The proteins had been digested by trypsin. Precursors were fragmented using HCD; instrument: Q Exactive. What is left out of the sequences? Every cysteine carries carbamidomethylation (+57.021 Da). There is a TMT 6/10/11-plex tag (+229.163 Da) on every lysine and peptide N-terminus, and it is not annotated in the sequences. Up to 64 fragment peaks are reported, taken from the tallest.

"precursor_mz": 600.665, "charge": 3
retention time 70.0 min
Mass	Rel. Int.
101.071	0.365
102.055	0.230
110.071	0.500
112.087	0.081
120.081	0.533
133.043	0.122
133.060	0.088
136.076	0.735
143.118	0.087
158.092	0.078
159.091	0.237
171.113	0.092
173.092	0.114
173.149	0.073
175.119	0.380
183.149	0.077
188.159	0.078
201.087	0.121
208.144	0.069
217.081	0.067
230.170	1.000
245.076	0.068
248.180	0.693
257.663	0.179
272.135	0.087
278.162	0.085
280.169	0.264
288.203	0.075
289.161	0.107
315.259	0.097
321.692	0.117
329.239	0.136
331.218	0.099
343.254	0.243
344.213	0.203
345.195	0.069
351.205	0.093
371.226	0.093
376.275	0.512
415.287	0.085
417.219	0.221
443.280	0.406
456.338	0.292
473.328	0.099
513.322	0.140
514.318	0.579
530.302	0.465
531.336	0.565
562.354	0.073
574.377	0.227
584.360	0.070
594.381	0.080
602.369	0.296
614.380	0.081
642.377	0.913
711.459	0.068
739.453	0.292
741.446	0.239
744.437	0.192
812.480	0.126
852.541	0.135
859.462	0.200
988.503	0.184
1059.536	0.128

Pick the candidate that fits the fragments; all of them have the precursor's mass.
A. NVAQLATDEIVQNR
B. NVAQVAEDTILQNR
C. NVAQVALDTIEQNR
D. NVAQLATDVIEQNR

(B)
Series b and y, matched ions: 7 for A, 14 for B, 11 for C and 7 for D.

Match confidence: 0.99
Peak identities: 101.071 (imm. Q) | 102.055 (imm. E) | 112.087 (imm. R-17) | 158.092 (y1-17) | 175.119 (y1) | 230.170 (whole tag) | 272.135 (y2-17) | 289.161 (y2) | 344.213 (b1) | 415.287 (a2) | 417.219 (y3) | 443.280 (b2) | 514.318 (b3) | 530.302 (y4) | 614.380 (a4) | 642.377 (b4) | 741.446 (b5) | 744.437 (y6) | 812.480 (b6) | 859.462 (y7) | 988.503 (y8) | 1059.536 (y9)